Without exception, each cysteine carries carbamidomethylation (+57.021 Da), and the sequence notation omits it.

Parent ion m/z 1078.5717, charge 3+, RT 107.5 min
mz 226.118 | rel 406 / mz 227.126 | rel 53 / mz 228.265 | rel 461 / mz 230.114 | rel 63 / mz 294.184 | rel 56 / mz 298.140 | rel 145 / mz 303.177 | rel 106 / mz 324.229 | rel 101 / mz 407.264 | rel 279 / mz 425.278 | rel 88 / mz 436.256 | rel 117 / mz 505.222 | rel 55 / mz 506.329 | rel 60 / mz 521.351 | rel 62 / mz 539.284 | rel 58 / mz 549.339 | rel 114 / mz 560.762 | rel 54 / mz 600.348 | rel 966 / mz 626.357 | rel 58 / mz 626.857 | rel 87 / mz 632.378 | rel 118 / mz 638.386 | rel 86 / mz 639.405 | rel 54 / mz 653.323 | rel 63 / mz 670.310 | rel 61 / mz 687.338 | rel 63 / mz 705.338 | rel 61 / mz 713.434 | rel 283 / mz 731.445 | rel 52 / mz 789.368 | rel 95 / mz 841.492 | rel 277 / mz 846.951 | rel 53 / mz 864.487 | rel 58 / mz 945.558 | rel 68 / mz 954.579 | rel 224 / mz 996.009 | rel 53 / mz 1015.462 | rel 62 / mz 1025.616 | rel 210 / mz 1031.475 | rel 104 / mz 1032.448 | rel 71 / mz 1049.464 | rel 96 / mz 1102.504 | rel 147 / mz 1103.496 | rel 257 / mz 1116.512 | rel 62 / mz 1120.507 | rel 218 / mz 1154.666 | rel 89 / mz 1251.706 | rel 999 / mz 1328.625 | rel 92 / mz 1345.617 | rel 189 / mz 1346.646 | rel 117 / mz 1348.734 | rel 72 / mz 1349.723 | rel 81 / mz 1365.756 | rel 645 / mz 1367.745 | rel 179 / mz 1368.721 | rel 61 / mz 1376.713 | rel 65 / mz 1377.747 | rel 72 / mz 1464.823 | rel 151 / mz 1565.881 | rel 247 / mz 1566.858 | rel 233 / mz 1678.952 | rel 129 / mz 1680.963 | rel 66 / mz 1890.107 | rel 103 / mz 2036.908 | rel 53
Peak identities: y_2 +QR at 303.18, y_5 +PTV at 600.35, y_6 +I at 713.43, y_7 +Q at 841.49, y_8 +L at 954.58, y_9 +A at 1025.62, y_10 +E at 1154.67, y_11 +P at 1251.71, y_11^2+ at 626.36, y_12 +N at 1365.76, y_13 +V at 1464.82, y_14 +T at 1565.88, y_15 +L at 1678.95, b_2 +QT at 230.11, b_5 +TSS at 505.22, b_7 +SL at 705.34, b_10 +TDQ at 1049.46, b_11 +A at 1120.51, b_13 +PQ at 1345.62, y_12-NH3 at 1348.73, b_7-H2O at 687.34, b_8-NH3 at 789.37, b_10-H2O at 1031.48, b_10-NH3 at 1032.45, b_11-H2O at 1102.50, b_11-NH3 at 1103.50, int. PQ at 226.12, int. PEA at 298.14, int. PLL at 324.23, int. PLLT at 425.28, int. PQPL at 436.26, int. PEALQ at 539.28, int. PQPLL at 549.34, int. PLLTVN at 638.39, y_11^2+ isotope at 626.86
First choice: QTTSSSLTDQAPQPLLTVNPEALQIPTVQR
Confidence: 0.99
Runners-up: n/a
Mass error: -0.2 ppm; Explained intensity: 71%; Measured neutral mass: 3232.693 Da; Residues whose order the peaks leave open: Q1-T2, T3-S5, S6-L7, T8-Q10, P12-Q13, P14-L15, P26-V28, Q29-R30

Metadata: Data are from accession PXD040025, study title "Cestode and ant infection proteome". The origin of the sample is Temnothorax nylanderi. Digestion enzyme: trypsin. Instrument and fragmentation method: Q Exactive HF, HCD.